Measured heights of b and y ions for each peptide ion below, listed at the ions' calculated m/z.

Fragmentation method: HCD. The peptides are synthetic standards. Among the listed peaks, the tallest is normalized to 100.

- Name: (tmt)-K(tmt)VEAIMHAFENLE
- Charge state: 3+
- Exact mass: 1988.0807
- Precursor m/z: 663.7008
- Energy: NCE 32
148.060   7.6 = y1; 261.145   11.3 = y2; 294.218   1.9 = b1^2
343.752   1.9 = b2^2; 375.187   1.9 = y3; 408.273   7.6 = b3^2
443.792   5.7 = b4^2; 500.334   26.4 = b5^2; 565.854   100.0 = b6^2
634.383   68.0 = b7^2; 669.902   58.5 = b8^2; 743.436   11.3 = b9^2
807.958   17.0 = b10^2; 864.979   15.1 = b11^2; 999.660   3.8 = b5
1130.701   11.3 = b6

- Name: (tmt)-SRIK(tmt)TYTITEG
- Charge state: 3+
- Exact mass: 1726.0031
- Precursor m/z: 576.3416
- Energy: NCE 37
205.082   9.0 = y2; 237.155   8.0 = b2^2; 306.130   25.0 = y3
604.382   27.0 = b6^2; 654.906   100.0 = b7^2; 711.448   48.0 = b8^2
761.971   27.0 = b9^2

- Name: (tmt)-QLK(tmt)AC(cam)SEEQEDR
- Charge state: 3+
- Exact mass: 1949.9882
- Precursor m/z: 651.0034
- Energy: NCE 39
175.119   100.0 = y1; 290.146   53.0 = y2; 358.229   33.0 = b1
414.789   22.0 = b3^2; 419.188   4.0 = y3; 450.308   17.0 = b4^2
471.313   11.0 = b2; 530.323   22.0 = b5^2; 547.247   17.0 = y4
573.839   12.0 = b6^2; 638.360   38.0 = b7^2; 676.290   12.0 = y5
702.881   35.0 = b8^2; 740.849   8.0 = y10^2; 766.911   19.0 = b9^2
797.391   17.0 = y11^2; 805.332   3.0 = y6; 828.571   2.0 = b3
831.432   18.0 = b10^2; 888.946   33.0 = b11^2; 892.364   7.0 = y7
1052.395   5.0 = y8; 1123.432   9.0 = y9

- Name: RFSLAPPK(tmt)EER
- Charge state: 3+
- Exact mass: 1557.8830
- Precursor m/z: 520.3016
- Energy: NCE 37
175.119   86.0 = y1; 304.162   86.0 = y2; 391.209   8.0 = b3
444.261   3.0 = y5^2; 492.787   37.0 = y6^2; 504.293   22.0 = b4
528.306   13.0 = y7^2; 563.850   19.0 = b8^2; 575.330   50.0 = b5
584.848   8.0 = y8^2; 628.372   100.0 = b9^2; 672.383   4.0 = b6
692.893   57.0 = b10^2; 701.898   97.0 = y10^2; 887.515   6.0 = y5
984.568   15.0 = y6; 1055.605   4.0 = y7; 1255.721   3.0 = y9

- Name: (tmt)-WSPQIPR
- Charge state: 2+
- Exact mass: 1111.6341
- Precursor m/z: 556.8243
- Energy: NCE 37
175.119   26.0 = y1; 272.172   40.0 = y2; 385.256   7.0 = y3
416.250   33.0 = b1; 503.282   68.0 = b2; 513.314   3.0 = y4
600.334   2.0 = b3; 610.367   36.0 = y5; 697.399   49.0 = y6
728.393   100.0 = b4; 841.477   35.0 = b5

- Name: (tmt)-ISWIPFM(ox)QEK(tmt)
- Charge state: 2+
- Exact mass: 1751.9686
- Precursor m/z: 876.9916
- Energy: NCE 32
343.254   36.4 = b1; 376.276   20.5 = y1; 430.286   29.5 = b2
505.318   8.0 = y2; 512.770   5.7 = y6^2; 569.312   2.3 = y7^2
616.366   73.9 = b3; 633.377   9.1 = y3; 729.450   100.0 = b4
780.412   3.4 = y4; 826.502   1.1 = b5; 927.481   2.3 = y5
973.571   4.5 = b6; 1024.533   53.4 = y6; 1120.606   1.1 = b7
1137.618   6.8 = y7; 1323.697   3.4 = y8; 1377.707   2.3 = b9
1410.729   9.1 = y9